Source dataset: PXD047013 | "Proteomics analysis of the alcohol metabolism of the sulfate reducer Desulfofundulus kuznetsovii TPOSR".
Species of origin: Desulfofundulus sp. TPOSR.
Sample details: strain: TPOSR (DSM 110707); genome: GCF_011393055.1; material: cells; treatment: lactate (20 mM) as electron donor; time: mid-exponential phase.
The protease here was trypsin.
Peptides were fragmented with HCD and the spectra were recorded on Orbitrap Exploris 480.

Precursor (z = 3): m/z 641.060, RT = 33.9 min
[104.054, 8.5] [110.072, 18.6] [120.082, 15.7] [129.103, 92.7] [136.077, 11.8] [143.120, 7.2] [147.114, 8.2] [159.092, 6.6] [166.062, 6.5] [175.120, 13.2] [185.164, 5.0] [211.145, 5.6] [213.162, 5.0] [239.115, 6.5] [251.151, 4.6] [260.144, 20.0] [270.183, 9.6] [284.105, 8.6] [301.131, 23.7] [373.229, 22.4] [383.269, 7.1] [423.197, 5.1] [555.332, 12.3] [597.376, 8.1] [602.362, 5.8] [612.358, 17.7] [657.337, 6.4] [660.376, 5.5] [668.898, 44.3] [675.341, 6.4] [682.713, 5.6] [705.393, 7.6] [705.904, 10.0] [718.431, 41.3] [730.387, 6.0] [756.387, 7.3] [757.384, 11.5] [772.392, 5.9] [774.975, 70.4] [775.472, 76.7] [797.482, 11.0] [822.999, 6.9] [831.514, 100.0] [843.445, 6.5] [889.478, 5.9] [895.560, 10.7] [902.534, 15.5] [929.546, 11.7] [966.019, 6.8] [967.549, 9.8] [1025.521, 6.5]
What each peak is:
immonium M: 104.054
y1: 175.120
internal-LV-CO: 185.164
internal-LV: 213.162
b2: 260.144
b3: 373.229
y10 2+: 555.332
y16 3+: 597.376
y11 2+: 612.358
y12 2+: 668.898
y13 2+: 718.431
y14 2+: 774.975
y14 2+ isotope: 775.472
y15-NH3 2+: 822.999
y15 2+: 831.514
y16 2+: 895.560
Interpretation: MKILVLNGPNLNLLGRR (near certain, 99%)
Mods: none
Calculated monoisotopic mass: 1920.1455 Da
Bonds covered: 8 of 16
Protein match: 3-dehydroquinate dehydratase (aroQ, A0A1M6GI46)
Protein positions: 1-17